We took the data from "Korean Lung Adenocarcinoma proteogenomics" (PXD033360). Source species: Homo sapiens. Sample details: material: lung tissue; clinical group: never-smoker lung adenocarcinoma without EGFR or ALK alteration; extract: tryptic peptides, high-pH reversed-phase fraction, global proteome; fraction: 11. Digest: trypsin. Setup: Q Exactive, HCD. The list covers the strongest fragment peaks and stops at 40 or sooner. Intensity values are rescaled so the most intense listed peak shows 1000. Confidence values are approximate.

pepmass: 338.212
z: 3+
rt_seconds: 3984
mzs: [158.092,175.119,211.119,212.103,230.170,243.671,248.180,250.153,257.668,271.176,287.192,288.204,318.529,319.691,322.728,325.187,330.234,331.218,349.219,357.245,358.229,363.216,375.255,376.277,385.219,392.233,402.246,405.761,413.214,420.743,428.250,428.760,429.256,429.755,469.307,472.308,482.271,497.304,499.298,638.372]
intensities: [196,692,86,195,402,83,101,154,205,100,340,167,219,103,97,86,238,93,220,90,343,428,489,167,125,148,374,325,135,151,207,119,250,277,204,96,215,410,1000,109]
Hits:
* [+229.1629]-GARPNIR (prob. 0.99)
Chemical formula: C40[13C]4H78N15[15N]O11 | Calculated mass: 1011.6141 Da | Backbone bonds with an ion: 6 of 6
Assigned peaks: y4 499.298, y1 175.119, b5++ 363.216, b3-NH3 497.304, cleaved tag 230.170, y3 402.246, b2 358.229, b1 287.192, a2 330.234, y4-NH3 482.271, b3++ 257.668, y1-NH3 158.092, internal PN 212.103, y2 288.204, y4++ 250.153, y3-NH3 385.219, y5-NH3 638.372, y5-NH3++ 319.691, y2-NH3 271.176, internal PNI 325.187